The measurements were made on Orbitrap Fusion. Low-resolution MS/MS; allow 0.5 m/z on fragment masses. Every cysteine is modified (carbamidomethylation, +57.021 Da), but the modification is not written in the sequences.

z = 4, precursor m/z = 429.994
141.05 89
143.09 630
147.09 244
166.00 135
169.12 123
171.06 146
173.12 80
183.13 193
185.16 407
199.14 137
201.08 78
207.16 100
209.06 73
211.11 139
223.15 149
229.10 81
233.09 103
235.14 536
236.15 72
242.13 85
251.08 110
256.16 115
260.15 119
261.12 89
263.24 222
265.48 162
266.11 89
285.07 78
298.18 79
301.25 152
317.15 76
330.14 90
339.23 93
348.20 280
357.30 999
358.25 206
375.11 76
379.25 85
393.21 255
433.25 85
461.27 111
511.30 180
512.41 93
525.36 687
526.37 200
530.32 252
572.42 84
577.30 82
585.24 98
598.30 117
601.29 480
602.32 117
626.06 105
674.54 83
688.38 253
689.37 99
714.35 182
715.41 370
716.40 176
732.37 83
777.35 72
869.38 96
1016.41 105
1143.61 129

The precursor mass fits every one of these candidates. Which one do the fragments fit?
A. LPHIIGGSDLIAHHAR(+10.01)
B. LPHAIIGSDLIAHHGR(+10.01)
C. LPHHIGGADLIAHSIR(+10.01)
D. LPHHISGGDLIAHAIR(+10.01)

The peptide is LPHIIGGSDLIAHHAR(+10.01) (A).

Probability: 99%
Peak labels: 183.13 [a2], 185.16 [y1], 211.11 [b2], 256.16 [y2], 301.25 [y5^2+], 330.14 [b3-18], 348.20 [b3], 375.11 [y3-18], 379.25 [b8-18^2+], 393.21 [y3], 433.25 [a4], 461.27 [b4], 530.32 [y4], 572.42 [y11^2+], 601.29 [y5], 602.32 [y5 isotope], 688.38 [b7], 689.37 [b7 isotope], 714.35 [y6], 1143.61 [y11]